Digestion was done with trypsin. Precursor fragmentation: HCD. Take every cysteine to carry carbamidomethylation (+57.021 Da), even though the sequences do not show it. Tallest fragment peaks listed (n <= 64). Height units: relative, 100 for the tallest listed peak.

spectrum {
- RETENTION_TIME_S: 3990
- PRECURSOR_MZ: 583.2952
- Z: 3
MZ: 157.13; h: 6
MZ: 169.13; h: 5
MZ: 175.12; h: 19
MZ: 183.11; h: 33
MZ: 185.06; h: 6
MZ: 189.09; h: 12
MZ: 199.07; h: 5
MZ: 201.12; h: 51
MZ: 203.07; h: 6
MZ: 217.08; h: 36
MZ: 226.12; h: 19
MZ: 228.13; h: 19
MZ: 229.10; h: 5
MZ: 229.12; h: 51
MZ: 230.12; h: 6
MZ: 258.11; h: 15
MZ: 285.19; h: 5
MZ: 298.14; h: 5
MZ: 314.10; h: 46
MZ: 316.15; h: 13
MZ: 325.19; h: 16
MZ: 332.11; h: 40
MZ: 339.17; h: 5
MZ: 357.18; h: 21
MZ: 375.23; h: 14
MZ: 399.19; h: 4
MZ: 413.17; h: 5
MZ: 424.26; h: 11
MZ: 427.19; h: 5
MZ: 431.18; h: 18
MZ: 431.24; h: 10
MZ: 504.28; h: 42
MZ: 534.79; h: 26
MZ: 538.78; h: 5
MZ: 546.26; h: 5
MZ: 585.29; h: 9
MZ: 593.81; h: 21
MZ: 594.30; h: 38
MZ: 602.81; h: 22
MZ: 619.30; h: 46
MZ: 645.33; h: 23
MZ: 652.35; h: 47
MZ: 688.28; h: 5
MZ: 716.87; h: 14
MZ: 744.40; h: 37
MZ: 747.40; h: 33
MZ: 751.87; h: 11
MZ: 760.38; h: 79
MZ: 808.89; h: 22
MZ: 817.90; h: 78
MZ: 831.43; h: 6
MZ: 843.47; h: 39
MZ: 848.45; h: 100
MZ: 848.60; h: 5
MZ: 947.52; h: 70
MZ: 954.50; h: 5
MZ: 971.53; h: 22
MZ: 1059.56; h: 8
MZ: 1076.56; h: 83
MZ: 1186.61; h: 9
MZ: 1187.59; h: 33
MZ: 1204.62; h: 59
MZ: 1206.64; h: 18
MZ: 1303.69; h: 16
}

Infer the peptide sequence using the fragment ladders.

The precursor, m/z 583.2952 with charge state 3+, has neutral mass 1746.864 Da.

y ions, from the C-terminus, starting at water plus a proton (19.018):
y1 175.12: +156.10 = R
y3 375.23: +200.11 = a gap that fits L/I + S, or T + V (order open)
y4 504.28: +129.05 = E
y5 619.30: +115.02 = D
y6 747.40: +128.10 = K
y7 848.45: +101.05 = T
y8 947.52: +99.07 = V
y9 1076.56: +129.04 = E
y10 1204.62: +128.06 = Q
y11 1303.69: +99.07 = V
Gap between the last y ion and the whole peptide (MH+): 444.18 = unidentified residues

b-ion ladder, read starting at the N-terminus, from a single proton (1.007):
b2 229.12: +228.11 = a gap that fits D + L/I, or E + V, or M + P (order open)
b3 316.15: +87.03 = S

The complement of y 1303.69 lies 129.04 from b 316.15: E

These singly charged ions give only part of the sequence: <228.11>SEVQEVTKDE<200.11>R.

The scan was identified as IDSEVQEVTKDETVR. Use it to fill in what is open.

- ID: calculated 228.111, observed 228.11
- TV: calculated 200.116, observed 200.11
The whole peptide comes to 1746.864 Da, against 1746.864 measured.

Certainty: 99%
Ions assigned: 175.12 [y1+], 185.06 [DS-H2O internal], 189.09 [SE-CO internal], 199.07 [SE-H2O internal], 201.12 [a2+], 203.07 [DS internal], 217.08 [SE internal], 228.13 [VQ internal], 229.12 [b2+], 258.11 [QE internal], 298.14 [b3-H2O+], 314.10 [DSE-H2O internal], 316.15 [b3+], 332.11 [DSE internal], 339.17 [EVQ-H2O internal], 357.18 [EVQ internal], 375.23 [y3+], 427.19 [b4-H2O+], 431.18 [DSEV internal], 504.28 [y4+], 538.78 [y9++], 593.81 [y10-H2O++], 594.30 [y10-NH3++], 602.81 [y10++], 619.30 [y5+], 652.35 [y11++], 716.87 [y12++], 747.40 [y6+], 751.87 [y13-NH3++], 760.38 [y13++], 808.89 [y14-H2O++], 817.90 [y14++], 848.45 [y7+], 947.52 [y8+], 1076.56 [y9+], 1186.61 [y10-H2O+], 1187.59 [y10-NH3+], 1204.62 [y10+], 1303.69 [y11+]